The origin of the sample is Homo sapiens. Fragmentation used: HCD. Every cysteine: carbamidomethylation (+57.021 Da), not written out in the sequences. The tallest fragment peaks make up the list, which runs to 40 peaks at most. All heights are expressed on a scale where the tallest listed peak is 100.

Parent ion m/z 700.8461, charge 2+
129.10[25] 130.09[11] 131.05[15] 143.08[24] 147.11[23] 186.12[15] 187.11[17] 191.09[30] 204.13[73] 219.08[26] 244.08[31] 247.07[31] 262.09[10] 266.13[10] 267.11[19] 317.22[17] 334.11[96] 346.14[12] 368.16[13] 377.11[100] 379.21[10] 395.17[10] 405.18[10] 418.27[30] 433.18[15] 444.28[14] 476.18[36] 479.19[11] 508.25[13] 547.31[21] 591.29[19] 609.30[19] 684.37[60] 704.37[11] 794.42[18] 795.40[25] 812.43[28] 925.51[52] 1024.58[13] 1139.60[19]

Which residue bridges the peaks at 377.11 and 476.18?
Between the peaks lies a gap of 99.07, matching valine (V), for which the residue mass is 99.07.

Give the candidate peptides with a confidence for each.
(+43.01)-SMDVIQHETIGK, 99%

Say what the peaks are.
y1 147.11
y2 204.13
y3 317.22
y4 418.27
y5 547.31
y6 684.37
y7 812.43
y8 925.51
y9 1024.58
y10 1139.60
b1 131.05
b2 262.09
b3 377.11
b4 476.18
y1-H2O 129.10
y1-NH3 130.09
y2-H2O 186.12
y2-NH3 187.11
y7-H2O 794.42
y7-NH3 795.40
b2-H2O 244.08
internal-MD-CO 219.08
internal-MD 247.07
internal-QH 266.13
internal-HE 267.11
internal-MDV 346.14
internal-HET 368.16
internal-IQH 379.21
internal-QHE 395.17
internal-IQHE 508.25

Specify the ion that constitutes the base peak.
It is b3 at m/z 377.11: the first 3 residues (SMD), charge 1+.